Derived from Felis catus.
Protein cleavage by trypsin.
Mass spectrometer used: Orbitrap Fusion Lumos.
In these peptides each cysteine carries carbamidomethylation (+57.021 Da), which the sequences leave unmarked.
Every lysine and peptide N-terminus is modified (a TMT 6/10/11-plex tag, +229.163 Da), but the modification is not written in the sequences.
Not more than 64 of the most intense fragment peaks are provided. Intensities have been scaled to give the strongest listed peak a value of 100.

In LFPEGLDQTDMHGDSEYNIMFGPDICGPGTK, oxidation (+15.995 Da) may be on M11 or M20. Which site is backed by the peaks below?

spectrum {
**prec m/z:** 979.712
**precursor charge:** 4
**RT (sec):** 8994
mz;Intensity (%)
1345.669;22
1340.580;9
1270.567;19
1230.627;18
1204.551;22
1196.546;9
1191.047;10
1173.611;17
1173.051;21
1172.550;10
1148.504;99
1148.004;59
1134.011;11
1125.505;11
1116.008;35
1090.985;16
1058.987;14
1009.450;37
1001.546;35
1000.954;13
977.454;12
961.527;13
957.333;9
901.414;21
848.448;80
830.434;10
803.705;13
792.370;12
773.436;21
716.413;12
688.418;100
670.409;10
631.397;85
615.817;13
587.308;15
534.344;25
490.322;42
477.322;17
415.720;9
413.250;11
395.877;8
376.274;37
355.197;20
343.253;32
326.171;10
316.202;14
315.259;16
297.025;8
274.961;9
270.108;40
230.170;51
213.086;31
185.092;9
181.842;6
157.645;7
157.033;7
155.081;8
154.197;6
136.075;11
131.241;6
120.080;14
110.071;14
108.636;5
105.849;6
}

b16++ at 1009.450, b18++ at 1148.004 and b19++ at 1204.551 will fit M11 but will not fit M20. Localized to M11: LFPEGLDQTDM(+15.99)HGDSEYNIMFGPDICGPGTK.

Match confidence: very strong, 99%
Marked peaks:
* 376.274 = y1+ +K
* 477.322 = y2+ +T
* 534.344 = y3+ +G
* 631.397 = y4+ +P
* 316.202 = y4++
* 688.418 = y5+ +G
* 848.448 = y6+ +C
* 961.527 = y7+ +I
* 1173.611 = y9+ +PD
* 587.308 = y9++
* 1230.627 = y10+ +G
* 615.817 = y10++
* 343.253 = b1+ +L
* 490.322 = b2+ +F
* 716.413 = b4+ +PE
* 773.436 = b5+ +G
* 1001.546 = b7+ +LD
* 1345.669 = b10+ +QTD
* 901.414 = b14++
* 1009.450 = b16++ +SE
* 1090.985 = b17++ +Y
* 1148.004 = b18++ +N
* 1204.551 = b19++ +I
* 670.409 = y5-H2O+
* 830.434 = y6-H2O+
* 415.720 = y6-H2O++
* 315.259 = a1+
* 155.081 = GP internal
* 185.092 = PD-CO internal
* 213.086 = PD internal
* 270.108 = GPD internal
* 326.171 = PDI internal
* 110.071 = imm. H
* 120.080 = imm. F
* 136.075 = imm. Y
* 230.170 = intact tag
* 1148.504 = b18++ isotope